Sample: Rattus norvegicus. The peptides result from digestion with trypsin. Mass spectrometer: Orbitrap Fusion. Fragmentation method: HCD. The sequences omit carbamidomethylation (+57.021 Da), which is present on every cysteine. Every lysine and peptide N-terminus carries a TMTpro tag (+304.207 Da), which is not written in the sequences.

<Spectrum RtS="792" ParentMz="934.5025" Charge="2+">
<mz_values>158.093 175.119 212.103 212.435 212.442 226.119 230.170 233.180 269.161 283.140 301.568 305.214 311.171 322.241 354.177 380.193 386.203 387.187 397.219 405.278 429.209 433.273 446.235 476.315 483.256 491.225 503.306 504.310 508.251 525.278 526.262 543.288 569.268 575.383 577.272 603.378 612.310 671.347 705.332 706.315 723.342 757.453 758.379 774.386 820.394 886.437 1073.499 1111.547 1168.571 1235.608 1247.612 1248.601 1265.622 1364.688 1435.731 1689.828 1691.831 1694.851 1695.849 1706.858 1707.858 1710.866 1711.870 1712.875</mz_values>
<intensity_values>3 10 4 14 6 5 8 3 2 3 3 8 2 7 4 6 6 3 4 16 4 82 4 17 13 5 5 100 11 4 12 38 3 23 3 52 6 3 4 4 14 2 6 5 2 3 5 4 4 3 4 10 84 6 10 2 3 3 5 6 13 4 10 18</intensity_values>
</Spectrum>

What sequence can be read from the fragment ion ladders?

Precursor m/z 934.5025, charge 2+, neutral mass 1866.990 Da.

y series, C-terminal end first, starting from the mass of water plus a proton (19.018):
y1 175.119: +156.101 = R
y(n) 446.235: +271.116 = tentatively D + R, order unknown
y(n) 543.288: +97.053 = P
y(n) 671.347: +128.059 = Q
y(n) 758.379: +87.032 = S
y(n) 886.437: +128.058 = Q
y(n) 1111.547: +225.110 = tentatively P + Q, order unknown
y(n) 1168.571: +57.024 = G
y(n) 1265.622: +97.051 = P
y(n) 1364.688: +99.066 = V
y(n) 1435.731: +71.043 = A
Step from the last y ion to MH+: 432.27 = Q with the terminal +304.21

b ions, from the N-terminus, starting at a proton (1.007):
b1 433.273: +432.266 = Q with the terminal +304.21
b2 504.310: +71.037 = A
b3 603.378: +99.068 = V
b5 757.453: +154.075 = tentatively G + P, order unknown

Result: QAVPG{225.110}QSQP{271.116}R, incomplete where a mass is shown.

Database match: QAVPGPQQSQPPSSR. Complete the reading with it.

PQ weighs 225.111, for the gap of 225.110.
PSS weighs 271.117, for the gap of 271.116.
Total: 1866.987 Da calculated, 1866.990 Da from the precursor.

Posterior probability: 99%
Matched peaks: 158.093 y1-NH3 | 175.119 y1 | 226.119 internal PQ | 283.140 internal GPQ | 305.214 intact tag | 354.177 internal PQQ | 380.193 internal PGPQ | 405.278 a1 | 429.209 y4-NH3 | 433.273 b1 | 446.235 y4 | 476.315 a2 | 504.310 b2 | 508.251 internal PGPQQ | 525.278 y5-H2O | 526.262 y5-NH3 | 543.288 y5 | 569.268 internal PQQSQ | 575.383 a3 | 603.378 b3 | 671.347 y6 | 757.453 b5 | 758.379 y7 | 886.437 y8 | 1111.547 y10 | 1168.571 y11 | 1247.612 y12-H2O | 1248.601 y12-NH3 | 1265.622 y12 | 1364.688 y13 | 1435.731 y14